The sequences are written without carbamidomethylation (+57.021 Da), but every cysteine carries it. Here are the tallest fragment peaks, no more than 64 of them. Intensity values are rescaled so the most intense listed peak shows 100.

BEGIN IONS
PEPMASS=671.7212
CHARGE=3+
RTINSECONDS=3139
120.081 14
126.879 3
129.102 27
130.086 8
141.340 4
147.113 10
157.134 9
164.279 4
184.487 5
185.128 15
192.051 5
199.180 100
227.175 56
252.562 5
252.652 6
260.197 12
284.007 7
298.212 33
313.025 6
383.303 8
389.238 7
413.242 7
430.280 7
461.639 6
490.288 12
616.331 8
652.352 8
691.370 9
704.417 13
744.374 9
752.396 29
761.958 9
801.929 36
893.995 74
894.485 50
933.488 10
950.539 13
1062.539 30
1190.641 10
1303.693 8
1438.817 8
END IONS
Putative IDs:
* ILALVEALKENDTLTEIK (prob. 99%)
Modified residues: none
Calculated mass: 2012.1405 Da
Precursor error: +0.6 ppm
Intensity explained: 75%
Source protein: Tropomodulin-2 (TMOD2, Q9NZR1)
Location: 271-288
Taxon: Homo sapiens
Observed mass: 2012.142 Da
Order not shown by the fragments: E6-A7, N11-D12, T13-L14
Explained peaks:
147.113 → y1
260.197 → y2
389.238 → y3
490.288 → y4
704.417 → y6
933.488 → y8
1062.539 → y9
1190.641 → y10
1303.693 → y11
652.352 → y11++
752.396 → y13++
801.929 → y14++
893.995 → y16++
950.539 → y17++
227.175 → b2
298.212 → b3
129.102 → y1-H2O
130.086 → y1-NH3
199.180 → a2
157.134 → int(LA-CO)
185.128 → int(LA)
413.242 → int(ALVE)

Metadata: The analysed material came from Homo sapiens. These are HCD spectra.